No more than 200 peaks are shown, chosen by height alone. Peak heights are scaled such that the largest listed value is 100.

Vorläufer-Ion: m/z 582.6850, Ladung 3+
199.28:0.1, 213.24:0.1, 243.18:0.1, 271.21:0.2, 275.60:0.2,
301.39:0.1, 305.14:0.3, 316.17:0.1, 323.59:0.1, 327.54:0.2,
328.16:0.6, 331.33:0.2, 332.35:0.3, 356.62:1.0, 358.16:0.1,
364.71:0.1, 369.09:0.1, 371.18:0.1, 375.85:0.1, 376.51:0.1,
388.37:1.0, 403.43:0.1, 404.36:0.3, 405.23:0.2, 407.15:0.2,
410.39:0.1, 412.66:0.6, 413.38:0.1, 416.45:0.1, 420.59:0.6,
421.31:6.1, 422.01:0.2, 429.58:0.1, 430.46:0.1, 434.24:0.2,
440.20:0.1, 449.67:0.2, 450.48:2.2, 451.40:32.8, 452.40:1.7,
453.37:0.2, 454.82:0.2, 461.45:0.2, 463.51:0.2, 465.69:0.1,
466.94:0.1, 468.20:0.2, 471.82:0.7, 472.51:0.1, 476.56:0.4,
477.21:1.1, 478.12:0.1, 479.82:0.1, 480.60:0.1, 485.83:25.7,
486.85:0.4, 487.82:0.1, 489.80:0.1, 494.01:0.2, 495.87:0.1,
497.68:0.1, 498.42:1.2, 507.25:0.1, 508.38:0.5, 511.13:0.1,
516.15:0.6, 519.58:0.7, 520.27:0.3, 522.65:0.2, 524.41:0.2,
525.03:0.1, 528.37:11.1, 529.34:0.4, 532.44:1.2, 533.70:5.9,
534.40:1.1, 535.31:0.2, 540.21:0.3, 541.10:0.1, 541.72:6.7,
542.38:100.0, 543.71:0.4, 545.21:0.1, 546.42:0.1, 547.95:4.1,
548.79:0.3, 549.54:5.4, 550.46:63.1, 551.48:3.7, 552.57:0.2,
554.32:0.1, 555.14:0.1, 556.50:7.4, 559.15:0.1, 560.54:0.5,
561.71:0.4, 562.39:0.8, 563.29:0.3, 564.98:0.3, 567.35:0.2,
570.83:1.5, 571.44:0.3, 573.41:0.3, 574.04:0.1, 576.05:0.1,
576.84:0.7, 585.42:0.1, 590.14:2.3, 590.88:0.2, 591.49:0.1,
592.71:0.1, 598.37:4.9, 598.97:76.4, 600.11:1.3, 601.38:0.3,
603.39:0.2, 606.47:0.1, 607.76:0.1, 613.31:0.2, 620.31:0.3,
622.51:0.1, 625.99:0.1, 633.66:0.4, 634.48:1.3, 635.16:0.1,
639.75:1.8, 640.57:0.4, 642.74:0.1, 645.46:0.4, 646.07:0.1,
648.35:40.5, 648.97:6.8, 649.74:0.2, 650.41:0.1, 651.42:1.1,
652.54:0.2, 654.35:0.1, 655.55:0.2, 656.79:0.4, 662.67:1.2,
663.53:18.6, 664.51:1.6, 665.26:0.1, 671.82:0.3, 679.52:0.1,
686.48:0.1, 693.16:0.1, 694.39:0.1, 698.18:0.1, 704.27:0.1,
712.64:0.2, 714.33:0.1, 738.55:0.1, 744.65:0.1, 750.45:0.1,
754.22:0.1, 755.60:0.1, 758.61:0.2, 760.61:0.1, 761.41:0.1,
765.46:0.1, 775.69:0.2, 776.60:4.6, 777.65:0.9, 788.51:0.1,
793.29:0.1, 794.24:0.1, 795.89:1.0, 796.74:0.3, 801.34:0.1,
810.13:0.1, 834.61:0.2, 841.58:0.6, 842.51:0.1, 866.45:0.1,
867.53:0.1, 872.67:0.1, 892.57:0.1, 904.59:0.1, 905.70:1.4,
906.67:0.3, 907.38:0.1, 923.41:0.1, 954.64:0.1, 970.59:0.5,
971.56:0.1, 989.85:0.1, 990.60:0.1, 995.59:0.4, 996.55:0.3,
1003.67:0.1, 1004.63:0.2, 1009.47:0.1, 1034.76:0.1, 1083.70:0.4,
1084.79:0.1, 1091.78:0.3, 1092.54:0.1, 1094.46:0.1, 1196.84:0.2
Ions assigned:
y1 +K[TMTpro]: 451.40
y2 +V: 550.46
y3 +I: 663.53
y4 +L: 776.60
b5^2: 421.31
b6^2 +E: 485.83
b7^2 +L: 542.38
b8^2 +I: 598.97
b9^2 +V: 648.35
b8-H2O^2: 590.14
y1 isotope: 452.40
y2 isotope: 551.48
y3 isotope: 664.51
y4 isotope: 777.65
Possible sequences:
#1 [TMTpro]-VHNGEELIVK[TMTpro] - 0.99
Modifications: a TMTpro tag on the N-terminus and a TMTpro tag on K10; Formula: C66[13C]14H134N16[15N]4O22; Calculated mass: 1745.0333 Da; Error: -0.1 ppm; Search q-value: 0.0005; From protein: Protease (DEJ46_13375, A0A5P2AP36); Position in protein: 549-558; Protein's organism: Streptomyces venezuelae

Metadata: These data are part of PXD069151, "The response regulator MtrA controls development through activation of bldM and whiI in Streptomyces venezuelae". Source organism: Streptomyces venezuelae. Experimental condition: strain: NRRL B-65442; material: mycelium from agar colonies; time: 5 days; mixed channels: wild type and mtrA deletion, each on MYM agar and R2YE agar; genome: NZ_CP018074.1. Protease used: trypsin. These are CID spectra acquired on Orbitrap Eclipse. Fragment m/z values are accurate only to about 0.5.